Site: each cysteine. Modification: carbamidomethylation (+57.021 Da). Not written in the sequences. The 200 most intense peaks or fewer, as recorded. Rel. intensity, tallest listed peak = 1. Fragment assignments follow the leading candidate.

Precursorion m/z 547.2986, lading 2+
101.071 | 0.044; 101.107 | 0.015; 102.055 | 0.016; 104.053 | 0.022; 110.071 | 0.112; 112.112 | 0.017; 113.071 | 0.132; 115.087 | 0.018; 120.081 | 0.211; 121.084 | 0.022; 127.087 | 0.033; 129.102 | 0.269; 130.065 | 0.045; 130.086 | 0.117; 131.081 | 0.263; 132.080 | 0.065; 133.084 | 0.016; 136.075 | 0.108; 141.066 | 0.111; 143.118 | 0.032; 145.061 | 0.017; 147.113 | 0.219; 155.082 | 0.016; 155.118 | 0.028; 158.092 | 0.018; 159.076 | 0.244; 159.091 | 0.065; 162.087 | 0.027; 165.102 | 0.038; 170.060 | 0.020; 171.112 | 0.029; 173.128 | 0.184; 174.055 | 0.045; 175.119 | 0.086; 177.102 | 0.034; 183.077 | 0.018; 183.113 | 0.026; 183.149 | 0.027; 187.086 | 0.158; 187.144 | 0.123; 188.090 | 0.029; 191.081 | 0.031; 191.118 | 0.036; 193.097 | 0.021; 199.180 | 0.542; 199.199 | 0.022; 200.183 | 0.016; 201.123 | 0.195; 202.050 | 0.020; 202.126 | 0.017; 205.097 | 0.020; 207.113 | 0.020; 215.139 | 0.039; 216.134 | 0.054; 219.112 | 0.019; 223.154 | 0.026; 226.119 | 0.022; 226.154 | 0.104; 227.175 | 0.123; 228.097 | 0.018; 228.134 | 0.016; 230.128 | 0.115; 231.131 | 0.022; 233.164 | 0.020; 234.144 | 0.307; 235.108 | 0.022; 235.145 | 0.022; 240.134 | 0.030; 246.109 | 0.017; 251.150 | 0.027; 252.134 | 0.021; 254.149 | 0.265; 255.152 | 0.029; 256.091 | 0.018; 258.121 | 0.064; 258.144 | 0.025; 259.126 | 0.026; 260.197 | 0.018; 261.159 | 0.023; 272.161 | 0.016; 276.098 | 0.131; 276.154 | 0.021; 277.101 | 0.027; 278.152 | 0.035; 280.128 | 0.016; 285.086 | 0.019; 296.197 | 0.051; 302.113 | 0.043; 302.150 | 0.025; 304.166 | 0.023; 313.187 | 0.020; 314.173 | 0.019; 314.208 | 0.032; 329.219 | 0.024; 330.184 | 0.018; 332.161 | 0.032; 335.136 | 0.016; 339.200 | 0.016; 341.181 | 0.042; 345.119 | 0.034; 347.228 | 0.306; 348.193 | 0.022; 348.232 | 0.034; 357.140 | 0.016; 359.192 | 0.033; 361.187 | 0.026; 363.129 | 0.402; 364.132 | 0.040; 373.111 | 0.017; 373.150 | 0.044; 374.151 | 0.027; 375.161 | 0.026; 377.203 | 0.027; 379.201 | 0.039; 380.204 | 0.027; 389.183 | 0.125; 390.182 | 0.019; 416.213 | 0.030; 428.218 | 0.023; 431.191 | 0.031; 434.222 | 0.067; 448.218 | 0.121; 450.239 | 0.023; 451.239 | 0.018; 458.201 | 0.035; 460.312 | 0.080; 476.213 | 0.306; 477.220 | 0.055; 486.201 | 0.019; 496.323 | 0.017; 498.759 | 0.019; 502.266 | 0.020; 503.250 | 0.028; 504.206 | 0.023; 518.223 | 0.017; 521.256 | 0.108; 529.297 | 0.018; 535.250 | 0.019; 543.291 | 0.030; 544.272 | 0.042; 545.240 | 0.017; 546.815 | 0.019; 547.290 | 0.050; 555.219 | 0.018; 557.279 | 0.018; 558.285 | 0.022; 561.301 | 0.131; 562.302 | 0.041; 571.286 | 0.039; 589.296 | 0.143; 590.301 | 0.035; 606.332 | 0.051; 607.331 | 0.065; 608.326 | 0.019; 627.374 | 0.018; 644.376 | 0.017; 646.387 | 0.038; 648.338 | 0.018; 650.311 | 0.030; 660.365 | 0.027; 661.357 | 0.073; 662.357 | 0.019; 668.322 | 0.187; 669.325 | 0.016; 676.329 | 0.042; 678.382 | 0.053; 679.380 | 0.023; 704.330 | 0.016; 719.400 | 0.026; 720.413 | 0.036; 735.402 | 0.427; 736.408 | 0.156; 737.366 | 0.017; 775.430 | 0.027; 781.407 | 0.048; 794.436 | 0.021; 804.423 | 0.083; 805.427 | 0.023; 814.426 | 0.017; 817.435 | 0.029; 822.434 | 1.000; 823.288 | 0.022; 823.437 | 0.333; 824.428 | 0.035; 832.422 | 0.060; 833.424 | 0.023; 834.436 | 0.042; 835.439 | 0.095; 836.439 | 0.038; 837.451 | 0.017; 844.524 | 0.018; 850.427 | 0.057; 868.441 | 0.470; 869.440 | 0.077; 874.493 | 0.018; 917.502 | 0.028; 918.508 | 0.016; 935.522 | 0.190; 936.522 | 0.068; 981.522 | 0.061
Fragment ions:
101.107,imm. K
129.102,y1-H2O
130.086,y1-NH3
131.081,a2
141.066,b2-H2O
147.113,y1
159.076,b2
159.091,imm. W
216.134,y2-H2O
234.144,y2
235.145,y2 isotope
240.134,int LSG-H2O
254.149,b3-H2O
255.152,b3-H2O isotope
258.144,int LSG
272.161,b3
296.197,int ILS-H2O
314.208,int ILS
329.219,y3-H2O
341.181,b4-H2O
345.119,int SGW[Dioxidation]-H2O
347.228,y3
348.232,y3 isotope
359.192,b4
363.129,int SGW[Dioxidation]
364.132,int SGW[Dioxidation] isotope
389.183,int GW[Dioxidation]I
390.182,int GW[Dioxidation]I isotope
416.213,b5
460.312,y4
476.213,int LSGW[Dioxidation]
477.220,int LSGW[Dioxidation] isotope
502.266,int GW[Dioxidation]IL
660.365,y5-H2O
661.357,y5-NH3
662.357,y5-NH3 isotope
678.382,y5
679.380,y5 isotope
735.402,y6
736.408,y6 isotope
804.423,y7-H2O
805.427,y7-H2O isotope
822.434,y7
823.437,y7 isotope
917.502,y8-H2O
918.508,y8-H2O isotope
935.522,y8
936.522,y8 isotope
Candidate peptides:
- GTLSGW[Dioxidation]ILSK | highly likely
Mods: dioxidation on W6
Chemical formula: C49H80N12O16
Intensity explained: 46%
Bonds covered: 8 of 9
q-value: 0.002
Source protein: Calnexin (CANX, P27824)
Residues: 78-87
Taxon: Homo sapiens
Measured neutral mass: 1092.583 Da
Residues the ladder does not order: G1-T2

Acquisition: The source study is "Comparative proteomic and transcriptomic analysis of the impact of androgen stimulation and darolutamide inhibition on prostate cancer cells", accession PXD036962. Source organism: Homo sapiens. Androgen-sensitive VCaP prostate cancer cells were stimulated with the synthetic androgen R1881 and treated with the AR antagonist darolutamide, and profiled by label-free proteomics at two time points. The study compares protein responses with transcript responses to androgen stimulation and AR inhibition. Sample details: strain: VCaP; material: prostate cancer cell line. Proteins were digested with trypsin. The fragmentation method was HCD, and the measurements were made on Q Exactive Plus.